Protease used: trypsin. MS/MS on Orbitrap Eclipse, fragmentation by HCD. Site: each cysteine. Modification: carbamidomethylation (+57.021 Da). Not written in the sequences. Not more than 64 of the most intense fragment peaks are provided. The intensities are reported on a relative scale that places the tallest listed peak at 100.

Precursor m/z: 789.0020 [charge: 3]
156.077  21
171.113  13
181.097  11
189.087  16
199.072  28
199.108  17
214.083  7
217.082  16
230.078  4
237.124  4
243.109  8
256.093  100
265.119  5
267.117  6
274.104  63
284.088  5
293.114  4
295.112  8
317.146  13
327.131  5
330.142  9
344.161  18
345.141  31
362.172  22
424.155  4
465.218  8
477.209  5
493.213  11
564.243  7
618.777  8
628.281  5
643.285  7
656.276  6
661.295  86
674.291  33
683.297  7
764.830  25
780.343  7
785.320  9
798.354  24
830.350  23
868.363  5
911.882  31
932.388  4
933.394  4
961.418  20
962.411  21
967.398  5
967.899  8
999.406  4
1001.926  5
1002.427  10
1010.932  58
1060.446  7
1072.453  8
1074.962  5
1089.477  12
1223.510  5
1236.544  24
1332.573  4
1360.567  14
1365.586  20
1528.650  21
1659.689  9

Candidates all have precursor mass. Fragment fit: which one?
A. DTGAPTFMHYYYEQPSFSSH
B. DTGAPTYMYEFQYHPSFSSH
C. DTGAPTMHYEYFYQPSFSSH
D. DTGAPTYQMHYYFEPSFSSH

The answer is B, DTGAPTYMYEFQYHPSFSSH. b and y ions matched to peaks: 13 for A, 24 for B, 14 for C and 15 for D.

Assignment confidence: 99%
Peak identities: y1 156.077 | int PT-28 171.113 | int PT-18 181.097 | a2 189.087 | b2-18 199.072 | int PT 199.108 | b2 217.082 | int TY-28 237.124 | y2 243.109 | b3-18 256.093 | int TY 265.119 | int YM-28 267.117 | b3 274.104 | int YE 293.114 | int YM 295.112 | a4 317.146 | b4-18 327.131 | y3 330.142 | int PTY-18 344.161 | b4 345.141 | int PTY 362.172 | int MYE 424.155 | y4 477.209 | int PTYM 493.213 | y5 564.243 | y10^2 618.777 | y6-18 643.285 | int PTYMY 656.276 | y6 661.295 | y11-18^2 674.291 | y11^2 683.297 | y12^2 764.830 | y7-18 780.343 | int PTYMYE 785.320 | y7 798.354 | y13^2 830.350 | y14^2 911.882 | y8 961.418 | y15^2 962.411 | y16-18^2 1001.926 | y16-17^2 1002.427 | y16^2 1010.932 | y9-17 1072.453 | y18^2 1074.962 | y9 1089.477 | y10 1236.544 | y11 1365.586 | y12 1528.650 | y13 1659.689